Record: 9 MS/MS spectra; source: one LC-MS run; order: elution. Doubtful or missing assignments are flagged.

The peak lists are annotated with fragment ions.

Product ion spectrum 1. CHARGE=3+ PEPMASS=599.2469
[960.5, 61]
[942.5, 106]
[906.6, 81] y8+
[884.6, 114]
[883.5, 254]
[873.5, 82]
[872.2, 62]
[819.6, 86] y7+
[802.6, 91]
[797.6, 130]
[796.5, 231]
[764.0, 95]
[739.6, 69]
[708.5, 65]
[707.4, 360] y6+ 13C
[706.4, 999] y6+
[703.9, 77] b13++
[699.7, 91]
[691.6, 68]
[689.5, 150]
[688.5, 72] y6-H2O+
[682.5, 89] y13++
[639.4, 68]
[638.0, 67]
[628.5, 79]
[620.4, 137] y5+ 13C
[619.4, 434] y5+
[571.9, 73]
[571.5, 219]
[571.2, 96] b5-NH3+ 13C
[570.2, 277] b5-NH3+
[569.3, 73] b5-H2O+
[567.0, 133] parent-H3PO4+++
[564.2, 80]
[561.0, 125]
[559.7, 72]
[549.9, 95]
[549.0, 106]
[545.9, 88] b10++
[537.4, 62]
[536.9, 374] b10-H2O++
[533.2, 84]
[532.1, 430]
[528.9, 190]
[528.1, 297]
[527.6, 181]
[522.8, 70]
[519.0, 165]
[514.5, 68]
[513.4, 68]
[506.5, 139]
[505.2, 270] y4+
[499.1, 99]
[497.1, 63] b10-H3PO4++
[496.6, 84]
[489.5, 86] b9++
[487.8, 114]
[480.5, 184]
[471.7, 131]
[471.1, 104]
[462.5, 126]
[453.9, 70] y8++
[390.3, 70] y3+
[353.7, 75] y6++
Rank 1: QHS(ph)PGSTDSLSNDSQR
Confidence in the match: fair, 80%

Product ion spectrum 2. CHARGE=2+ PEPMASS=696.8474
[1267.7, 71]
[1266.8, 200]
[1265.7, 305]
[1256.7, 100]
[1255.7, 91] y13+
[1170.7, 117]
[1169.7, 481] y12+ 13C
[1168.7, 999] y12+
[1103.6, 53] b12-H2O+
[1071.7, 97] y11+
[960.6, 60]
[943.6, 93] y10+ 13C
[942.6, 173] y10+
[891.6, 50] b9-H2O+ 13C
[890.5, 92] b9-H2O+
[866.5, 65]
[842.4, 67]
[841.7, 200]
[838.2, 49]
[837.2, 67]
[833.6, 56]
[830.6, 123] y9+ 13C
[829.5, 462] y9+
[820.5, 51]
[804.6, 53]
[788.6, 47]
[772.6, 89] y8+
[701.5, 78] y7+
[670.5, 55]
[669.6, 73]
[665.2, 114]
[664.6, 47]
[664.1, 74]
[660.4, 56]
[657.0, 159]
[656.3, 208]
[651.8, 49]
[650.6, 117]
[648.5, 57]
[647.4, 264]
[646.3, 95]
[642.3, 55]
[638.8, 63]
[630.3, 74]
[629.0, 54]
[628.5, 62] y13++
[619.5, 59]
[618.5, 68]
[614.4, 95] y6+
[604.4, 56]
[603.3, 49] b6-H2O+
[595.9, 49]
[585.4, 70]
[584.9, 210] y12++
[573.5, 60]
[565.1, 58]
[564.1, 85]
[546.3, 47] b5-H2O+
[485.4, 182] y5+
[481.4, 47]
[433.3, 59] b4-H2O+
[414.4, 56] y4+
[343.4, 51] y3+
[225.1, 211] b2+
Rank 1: HSPELGASEAAAPR
Confidence in the match: firm, 99%
PTMs: none
Molecular formula: C58H93N19O21
Calculated mass: 1391.6793 Da
Precursor error: +0.7 ppm
Explained intensity: 51%
Bonds covered: 11 of 13
Protein match: Transcription factor Atoh1 (Atoh1, P48985)
Position in protein: 81-94

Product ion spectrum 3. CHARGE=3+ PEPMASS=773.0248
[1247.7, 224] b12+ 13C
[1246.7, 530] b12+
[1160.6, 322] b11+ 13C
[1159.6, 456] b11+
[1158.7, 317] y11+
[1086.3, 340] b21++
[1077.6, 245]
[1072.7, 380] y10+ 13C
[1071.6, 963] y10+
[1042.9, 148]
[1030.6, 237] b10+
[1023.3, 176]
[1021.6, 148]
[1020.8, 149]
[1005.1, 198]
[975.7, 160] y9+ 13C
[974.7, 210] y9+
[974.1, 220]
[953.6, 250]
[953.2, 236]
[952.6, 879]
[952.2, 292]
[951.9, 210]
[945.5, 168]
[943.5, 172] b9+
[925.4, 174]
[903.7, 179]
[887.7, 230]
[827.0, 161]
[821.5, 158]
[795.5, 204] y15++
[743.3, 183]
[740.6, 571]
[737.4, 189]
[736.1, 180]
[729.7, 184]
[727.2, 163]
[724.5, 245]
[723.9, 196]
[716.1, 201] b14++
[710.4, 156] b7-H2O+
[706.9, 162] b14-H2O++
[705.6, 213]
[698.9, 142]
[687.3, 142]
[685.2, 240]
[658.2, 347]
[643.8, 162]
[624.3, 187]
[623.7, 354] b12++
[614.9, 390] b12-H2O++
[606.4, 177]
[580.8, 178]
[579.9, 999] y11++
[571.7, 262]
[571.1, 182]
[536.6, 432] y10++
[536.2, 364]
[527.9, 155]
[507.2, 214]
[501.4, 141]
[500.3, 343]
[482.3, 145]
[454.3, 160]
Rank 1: FVHAADSSQSESPSQPSEADIK
Confidence in the match: good, 90%
PTMs: none
Molecular formula: C97H149N27O39
Calculated mass: 2316.0506 Da
Precursor error: +0.9 ppm
Explained intensity: 42%
Bonds covered: 8 of 21
Protein match: Nuclear factor 1 A-type (Nfia, Q02780)
Position in protein: 205-226

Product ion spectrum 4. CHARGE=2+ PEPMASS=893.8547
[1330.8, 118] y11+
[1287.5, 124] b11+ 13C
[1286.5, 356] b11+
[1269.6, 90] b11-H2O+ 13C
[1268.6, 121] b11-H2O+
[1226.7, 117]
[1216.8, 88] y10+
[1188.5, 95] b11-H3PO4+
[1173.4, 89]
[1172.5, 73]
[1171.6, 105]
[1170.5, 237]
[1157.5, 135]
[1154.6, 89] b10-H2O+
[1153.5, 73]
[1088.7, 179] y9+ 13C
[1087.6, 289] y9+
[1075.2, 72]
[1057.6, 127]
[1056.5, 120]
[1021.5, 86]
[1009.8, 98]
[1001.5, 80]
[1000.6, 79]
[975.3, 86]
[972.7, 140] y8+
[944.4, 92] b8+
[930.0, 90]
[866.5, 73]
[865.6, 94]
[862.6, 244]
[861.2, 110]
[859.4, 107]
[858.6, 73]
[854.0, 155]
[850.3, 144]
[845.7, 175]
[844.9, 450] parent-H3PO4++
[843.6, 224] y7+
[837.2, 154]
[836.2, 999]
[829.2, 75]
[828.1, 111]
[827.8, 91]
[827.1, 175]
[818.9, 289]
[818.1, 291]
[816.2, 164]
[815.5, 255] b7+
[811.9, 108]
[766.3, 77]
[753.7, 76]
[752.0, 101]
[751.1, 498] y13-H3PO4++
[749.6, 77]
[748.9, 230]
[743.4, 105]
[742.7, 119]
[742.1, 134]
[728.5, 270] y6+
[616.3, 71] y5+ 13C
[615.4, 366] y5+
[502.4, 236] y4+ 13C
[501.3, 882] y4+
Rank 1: TSS(ph)TNEDEDLNPEQK
Confidence in the match: tentative, 55%
Competing matches: TS(ph)STNEDEDLNPEQK, speculative, 35%
Protein match: Transcription factor 12 (Tcf12, Q61286)
Position in protein: 581-595

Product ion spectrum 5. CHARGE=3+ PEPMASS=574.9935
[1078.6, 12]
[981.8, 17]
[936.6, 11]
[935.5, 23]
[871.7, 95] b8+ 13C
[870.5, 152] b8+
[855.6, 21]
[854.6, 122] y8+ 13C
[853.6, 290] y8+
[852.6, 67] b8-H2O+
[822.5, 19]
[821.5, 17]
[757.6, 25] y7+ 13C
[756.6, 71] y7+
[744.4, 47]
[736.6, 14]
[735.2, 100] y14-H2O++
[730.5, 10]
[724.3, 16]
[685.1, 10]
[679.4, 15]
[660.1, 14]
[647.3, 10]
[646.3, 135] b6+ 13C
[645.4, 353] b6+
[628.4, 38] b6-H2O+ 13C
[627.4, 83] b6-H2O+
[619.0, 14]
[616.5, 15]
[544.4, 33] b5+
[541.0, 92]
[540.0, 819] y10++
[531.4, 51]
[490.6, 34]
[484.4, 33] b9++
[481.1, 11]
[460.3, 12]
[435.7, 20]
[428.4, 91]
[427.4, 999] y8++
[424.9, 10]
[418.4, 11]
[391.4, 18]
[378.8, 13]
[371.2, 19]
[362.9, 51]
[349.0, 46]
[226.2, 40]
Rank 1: HVPPLTPQPPATLQAR
Confidence in the match: firm, 99%
PTMs: none
Molecular formula: C78H127N23O21
Calculated mass: 1721.9577 Da
Precursor error: +0.6 ppm
Explained intensity: 81%
Bonds covered: 4 of 15
Protein match: Transcription factor Atoh1 (Atoh1, P48985)
Position in protein: 27-42

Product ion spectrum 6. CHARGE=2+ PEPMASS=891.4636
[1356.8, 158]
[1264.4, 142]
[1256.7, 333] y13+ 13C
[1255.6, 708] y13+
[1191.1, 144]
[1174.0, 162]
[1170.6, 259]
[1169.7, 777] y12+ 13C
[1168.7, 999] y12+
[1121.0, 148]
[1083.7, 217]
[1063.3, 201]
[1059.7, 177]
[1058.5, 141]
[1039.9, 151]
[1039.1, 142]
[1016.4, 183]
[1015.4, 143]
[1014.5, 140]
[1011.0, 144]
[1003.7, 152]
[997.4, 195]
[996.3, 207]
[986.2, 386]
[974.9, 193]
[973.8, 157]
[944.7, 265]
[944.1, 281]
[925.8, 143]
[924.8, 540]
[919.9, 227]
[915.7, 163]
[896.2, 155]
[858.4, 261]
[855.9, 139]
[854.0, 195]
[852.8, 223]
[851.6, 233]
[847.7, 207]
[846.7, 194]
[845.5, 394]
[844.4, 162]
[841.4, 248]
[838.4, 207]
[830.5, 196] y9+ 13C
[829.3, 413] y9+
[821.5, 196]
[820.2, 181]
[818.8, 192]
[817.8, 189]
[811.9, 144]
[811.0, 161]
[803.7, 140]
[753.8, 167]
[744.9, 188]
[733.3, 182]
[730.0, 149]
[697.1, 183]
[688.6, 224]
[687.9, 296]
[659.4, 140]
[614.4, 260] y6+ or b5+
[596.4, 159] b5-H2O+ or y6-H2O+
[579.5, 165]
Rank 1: YLLHSPELGASEAAAPR
Confidence in the match: tentative, 55%

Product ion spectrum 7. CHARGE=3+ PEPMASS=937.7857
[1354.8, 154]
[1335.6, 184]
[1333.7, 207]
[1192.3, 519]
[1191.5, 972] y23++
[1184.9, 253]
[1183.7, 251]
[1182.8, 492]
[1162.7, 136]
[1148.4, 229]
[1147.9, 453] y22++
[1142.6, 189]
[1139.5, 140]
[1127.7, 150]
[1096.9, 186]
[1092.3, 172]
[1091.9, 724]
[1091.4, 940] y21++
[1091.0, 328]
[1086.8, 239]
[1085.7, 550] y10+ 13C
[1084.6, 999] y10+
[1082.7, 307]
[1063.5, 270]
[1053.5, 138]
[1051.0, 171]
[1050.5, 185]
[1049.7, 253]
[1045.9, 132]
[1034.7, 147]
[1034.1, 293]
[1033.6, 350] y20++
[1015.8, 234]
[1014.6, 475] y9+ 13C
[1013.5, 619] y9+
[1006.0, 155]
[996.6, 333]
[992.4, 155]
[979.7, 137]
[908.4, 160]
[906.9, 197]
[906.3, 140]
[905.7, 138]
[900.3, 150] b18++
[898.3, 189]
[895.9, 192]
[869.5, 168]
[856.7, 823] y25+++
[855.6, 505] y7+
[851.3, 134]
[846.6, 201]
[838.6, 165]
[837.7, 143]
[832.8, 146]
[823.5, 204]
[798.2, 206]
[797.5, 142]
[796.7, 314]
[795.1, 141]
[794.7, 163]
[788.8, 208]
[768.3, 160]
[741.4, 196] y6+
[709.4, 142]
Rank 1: EDSVSLN(deam)GNHSVLSSTVAASNTELNHK
Confidence in the match: fair, 65%
Competing matches: EDSVSLNGN(deam)HSVLSSTVAASNTELNHK, speculative, 5%

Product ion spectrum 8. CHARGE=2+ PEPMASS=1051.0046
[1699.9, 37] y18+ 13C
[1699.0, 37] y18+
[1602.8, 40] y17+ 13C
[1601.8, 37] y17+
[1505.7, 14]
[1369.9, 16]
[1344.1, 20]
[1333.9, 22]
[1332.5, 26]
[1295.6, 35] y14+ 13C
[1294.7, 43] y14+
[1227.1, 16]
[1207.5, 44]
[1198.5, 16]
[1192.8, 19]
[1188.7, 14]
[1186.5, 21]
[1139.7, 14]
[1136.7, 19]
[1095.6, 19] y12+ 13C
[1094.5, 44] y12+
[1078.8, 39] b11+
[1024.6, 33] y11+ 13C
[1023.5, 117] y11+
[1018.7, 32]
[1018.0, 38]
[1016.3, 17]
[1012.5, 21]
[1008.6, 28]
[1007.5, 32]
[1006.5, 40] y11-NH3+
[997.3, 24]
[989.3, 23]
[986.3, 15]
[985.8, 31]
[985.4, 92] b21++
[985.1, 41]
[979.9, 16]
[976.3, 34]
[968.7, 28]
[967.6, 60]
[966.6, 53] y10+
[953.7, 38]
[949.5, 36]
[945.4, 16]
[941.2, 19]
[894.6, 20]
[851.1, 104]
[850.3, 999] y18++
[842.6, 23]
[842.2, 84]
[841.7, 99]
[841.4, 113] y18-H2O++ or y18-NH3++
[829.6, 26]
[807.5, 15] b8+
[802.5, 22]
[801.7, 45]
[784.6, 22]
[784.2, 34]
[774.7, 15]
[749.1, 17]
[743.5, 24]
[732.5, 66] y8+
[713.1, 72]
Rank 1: VSSEPPPLSLAGPHPGMGDAAN
Confidence in the match: good, 90%
PTMs: none
Molecular formula: C90H141N25O31S
Calculated mass: 2099.9946 Da
Precursor error: +0.0 ppm
Explained intensity: 57%
Bonds covered: 8 of 21
Protein match: Transcription factor 4 (Tcf4, Q60722)
Position in protein: 644-665

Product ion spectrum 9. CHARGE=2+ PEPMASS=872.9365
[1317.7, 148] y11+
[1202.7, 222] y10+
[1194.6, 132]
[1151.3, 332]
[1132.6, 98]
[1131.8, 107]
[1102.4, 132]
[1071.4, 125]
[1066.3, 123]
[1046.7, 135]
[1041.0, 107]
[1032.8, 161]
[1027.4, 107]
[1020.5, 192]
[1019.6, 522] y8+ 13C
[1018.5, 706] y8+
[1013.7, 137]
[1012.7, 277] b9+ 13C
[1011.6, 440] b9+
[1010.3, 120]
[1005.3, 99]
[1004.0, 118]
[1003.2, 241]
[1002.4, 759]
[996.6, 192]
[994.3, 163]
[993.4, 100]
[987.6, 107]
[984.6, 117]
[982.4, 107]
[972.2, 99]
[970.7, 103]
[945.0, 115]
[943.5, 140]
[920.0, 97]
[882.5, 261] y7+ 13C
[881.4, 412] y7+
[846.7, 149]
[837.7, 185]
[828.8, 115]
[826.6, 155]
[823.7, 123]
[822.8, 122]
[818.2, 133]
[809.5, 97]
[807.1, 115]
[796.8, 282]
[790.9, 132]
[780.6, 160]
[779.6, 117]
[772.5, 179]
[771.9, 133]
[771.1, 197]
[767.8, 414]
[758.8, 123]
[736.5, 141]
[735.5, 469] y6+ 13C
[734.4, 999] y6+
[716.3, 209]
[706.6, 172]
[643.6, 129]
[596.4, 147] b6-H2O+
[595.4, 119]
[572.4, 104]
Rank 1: SVQLDALHFPAFEDR
Confidence in the match: firm, 99%
PTMs: none
Molecular formula: C79H117N21O24
Calculated mass: 1743.8580 Da
Precursor error: +0.2 ppm
Explained intensity: 35%
Bonds covered: 5 of 14
Protein match: Transcription factor Atoh1 (Atoh1, P48985)
Position in protein: 283-297

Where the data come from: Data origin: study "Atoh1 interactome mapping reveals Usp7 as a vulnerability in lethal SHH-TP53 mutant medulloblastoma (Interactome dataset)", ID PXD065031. The sample is from Mus musculus. Protease for the digest: trypsin. The instrument in this experiment was LTQ Orbitrap Velos; ions were fragmented by CID. Fragment masses are of low resolution, good to about 0.5 m/z.